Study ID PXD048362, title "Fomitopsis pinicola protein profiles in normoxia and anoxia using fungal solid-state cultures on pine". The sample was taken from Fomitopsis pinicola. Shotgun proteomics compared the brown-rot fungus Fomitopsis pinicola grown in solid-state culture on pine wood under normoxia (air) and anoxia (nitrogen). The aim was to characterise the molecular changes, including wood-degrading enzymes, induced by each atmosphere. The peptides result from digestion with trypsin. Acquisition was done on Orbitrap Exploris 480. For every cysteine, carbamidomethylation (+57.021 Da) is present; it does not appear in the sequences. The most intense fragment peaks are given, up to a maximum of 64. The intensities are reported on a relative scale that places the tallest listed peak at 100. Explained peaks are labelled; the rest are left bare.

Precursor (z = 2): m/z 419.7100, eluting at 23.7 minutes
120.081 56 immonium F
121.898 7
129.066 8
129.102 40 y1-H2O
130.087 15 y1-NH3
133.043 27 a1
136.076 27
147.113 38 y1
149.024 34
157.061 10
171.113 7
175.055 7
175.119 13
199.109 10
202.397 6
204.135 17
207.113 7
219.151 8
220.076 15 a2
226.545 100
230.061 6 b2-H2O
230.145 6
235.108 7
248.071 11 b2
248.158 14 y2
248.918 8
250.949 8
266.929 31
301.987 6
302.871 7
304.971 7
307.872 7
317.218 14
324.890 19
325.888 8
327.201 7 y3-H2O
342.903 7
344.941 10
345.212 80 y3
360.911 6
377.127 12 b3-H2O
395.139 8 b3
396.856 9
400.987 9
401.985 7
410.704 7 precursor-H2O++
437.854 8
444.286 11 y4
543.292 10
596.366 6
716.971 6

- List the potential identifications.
  CSFVPTK, probability 99%